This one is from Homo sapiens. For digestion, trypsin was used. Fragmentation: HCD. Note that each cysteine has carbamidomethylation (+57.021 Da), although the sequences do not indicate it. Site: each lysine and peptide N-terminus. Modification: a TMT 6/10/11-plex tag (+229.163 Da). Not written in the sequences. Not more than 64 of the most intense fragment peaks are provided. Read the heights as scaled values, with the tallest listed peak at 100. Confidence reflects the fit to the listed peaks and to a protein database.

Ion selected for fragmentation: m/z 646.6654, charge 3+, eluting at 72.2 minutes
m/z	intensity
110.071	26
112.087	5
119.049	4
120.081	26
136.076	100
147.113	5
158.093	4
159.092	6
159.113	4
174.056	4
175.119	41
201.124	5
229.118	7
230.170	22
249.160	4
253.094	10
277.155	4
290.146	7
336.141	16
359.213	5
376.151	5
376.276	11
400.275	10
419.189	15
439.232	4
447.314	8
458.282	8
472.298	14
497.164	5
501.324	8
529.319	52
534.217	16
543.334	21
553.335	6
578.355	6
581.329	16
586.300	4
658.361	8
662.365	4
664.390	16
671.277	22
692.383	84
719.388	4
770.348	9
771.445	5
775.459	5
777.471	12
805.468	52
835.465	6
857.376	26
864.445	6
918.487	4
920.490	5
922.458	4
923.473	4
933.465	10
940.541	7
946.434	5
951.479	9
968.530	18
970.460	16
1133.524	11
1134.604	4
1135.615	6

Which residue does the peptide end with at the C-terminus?
Arginine (R)

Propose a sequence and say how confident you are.
1. GLEYLYLSVHDEDR (0.99)

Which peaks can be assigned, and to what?
136.076 Imm-Y
692.383 b4
805.468 b5
529.319 b3
175.119 y1
110.071 Imm-H
857.376 y7
230.170 whole tag
671.277 y5
968.530 b6
970.460 y8
336.141 y5++
534.217 y4
664.390 a4
419.189 y3
777.471 a5
1133.524 y9
400.275 b2
253.094 int(HD)
770.348 y6
501.324 a3
290.146 y2
940.541 a6
201.124 int(LS)
112.087 Imm-R-NH3
497.164 int(HDED)
277.155 int(YL)
249.160 int(YL-CO)
158.093 y1-NH3

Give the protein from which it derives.
Cytoplasmic dynein 1 light intermediate chain 2 (DYNC1LI2, O43237), residues 85 to 98.

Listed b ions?
b2, b3, b4, b5 and b6.

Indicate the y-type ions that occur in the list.
y1, y2, y3, y4, y5, y6, y7, y8 and y9.

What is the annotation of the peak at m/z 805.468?
At m/z 805.468: b5, corresponding to the first 5 residues (GLEYL), charge 1+.